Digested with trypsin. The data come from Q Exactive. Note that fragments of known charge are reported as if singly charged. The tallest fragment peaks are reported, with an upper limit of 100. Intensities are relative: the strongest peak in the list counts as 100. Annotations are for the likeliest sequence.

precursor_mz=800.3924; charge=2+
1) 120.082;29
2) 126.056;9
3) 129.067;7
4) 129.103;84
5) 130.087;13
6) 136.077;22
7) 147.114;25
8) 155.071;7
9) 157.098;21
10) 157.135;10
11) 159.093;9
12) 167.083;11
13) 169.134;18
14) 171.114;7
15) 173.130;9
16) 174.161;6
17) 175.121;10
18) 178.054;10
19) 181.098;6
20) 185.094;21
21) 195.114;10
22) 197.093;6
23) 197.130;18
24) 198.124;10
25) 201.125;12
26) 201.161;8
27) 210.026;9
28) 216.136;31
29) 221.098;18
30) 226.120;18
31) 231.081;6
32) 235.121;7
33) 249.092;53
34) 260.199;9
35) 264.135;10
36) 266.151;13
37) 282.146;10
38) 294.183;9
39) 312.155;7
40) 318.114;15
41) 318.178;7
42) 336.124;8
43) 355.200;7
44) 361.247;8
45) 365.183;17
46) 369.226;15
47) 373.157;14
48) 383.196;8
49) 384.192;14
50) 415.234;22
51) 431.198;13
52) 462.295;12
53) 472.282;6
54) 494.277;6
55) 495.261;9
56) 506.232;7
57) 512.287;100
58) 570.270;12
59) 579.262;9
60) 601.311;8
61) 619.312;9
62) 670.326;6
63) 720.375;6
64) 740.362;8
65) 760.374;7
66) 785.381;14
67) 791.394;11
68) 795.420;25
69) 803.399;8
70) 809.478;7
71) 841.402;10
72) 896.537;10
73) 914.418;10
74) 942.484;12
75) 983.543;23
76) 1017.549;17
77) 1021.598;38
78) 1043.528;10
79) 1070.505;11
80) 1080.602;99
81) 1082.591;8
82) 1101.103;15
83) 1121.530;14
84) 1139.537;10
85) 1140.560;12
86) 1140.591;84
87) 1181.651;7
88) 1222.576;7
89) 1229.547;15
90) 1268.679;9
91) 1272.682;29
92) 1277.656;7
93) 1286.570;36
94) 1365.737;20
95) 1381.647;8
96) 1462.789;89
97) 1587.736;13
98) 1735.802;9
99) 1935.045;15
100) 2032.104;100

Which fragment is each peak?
{"immonium F": 120.082, "y1-H2O": 129.103, "y1-NH3": 130.087, "y1": 147.114, "immonium W": 159.093, "y3": 318.178, "y4": 415.234, "y5-NH3": 495.261, "y5": 512.287, "b12 2+": 670.326, "p-H2O 2+": 791.394, "y7": 795.420, "y8": 942.484, "y9": 1043.528, "b9-H2O": 1070.505, "y10": 1140.591, "y11": 1268.679}

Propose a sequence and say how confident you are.
EDSKPTFPWPPGNK
Posterior probability: 99%

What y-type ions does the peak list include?
y1, y3, y4, y5, y7, y8, y9, y10 and y11.

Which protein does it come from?
FYN-binding protein 1 (FYB1, O15117), residues 123 to 136.

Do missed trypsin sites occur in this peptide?
There are none.

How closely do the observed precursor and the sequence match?
Using the theoretical m/z of 800.3937, one obtains an error of -1.7 ppm.